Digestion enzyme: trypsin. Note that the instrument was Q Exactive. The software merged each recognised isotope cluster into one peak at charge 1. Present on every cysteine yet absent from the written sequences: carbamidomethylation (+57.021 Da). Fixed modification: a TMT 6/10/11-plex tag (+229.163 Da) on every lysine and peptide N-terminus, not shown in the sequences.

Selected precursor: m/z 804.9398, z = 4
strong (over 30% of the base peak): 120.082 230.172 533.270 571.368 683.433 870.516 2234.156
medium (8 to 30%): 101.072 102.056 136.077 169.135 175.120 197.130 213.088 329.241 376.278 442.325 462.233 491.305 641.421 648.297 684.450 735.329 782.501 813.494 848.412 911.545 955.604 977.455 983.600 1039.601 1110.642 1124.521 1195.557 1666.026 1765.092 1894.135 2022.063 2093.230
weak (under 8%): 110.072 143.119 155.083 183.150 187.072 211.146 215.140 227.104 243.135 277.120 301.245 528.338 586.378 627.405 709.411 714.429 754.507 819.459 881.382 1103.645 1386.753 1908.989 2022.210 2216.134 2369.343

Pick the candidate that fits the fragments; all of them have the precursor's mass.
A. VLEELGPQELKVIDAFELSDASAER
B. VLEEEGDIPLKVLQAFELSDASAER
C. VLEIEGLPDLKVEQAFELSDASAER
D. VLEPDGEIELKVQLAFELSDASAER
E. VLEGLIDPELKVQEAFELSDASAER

Selected: C, VLEIEGLPDLKVEQAFELSDASAER.

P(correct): 0.99
Assignments:
- 175.120: y1 +R
- 462.233: y4 +SAE
- 533.270: y5 +A
- 648.297: y6 +D
- 735.329: y7 +S
- 848.412: y8 +L
- 977.455: y9 +E
- 1124.521: y10 +F
- 1195.557: y11 +A
- 1908.989: y15
- 2022.063: y16 +L
- 2234.156: y18 +PD
- 329.241: b1 +V
- 442.325: b2 +L
- 571.368: b3 +E
- 684.450: b4 +I
- 813.494: b5 +E
- 870.516: b6 +G
- 983.600: b7 +L
- 1666.026: b11
- 1765.092: b12 +V
- 1894.135: b13 +E
- 2022.210: b14 +Q
- 2093.230: b15 +A
- 2369.343: b17 +FE
- 2216.134: y18-H2O
- 301.245: a1
- 955.604: a7
- 183.150: internal LP-CO
- 187.072: internal EG
- 211.146: internal LP
- 213.088: internal PD
- 215.140: internal LE-CO
- 243.135: internal LE
- 277.120: internal FE
- 586.378: internal DLK
- 683.433: internal PDLK
- 782.501: internal PDLKV
- 911.545: internal PDLKVE
- 101.072: Imm-Q
- 102.056: Imm-E
- 120.082: Imm-F
- 230.172: tag ion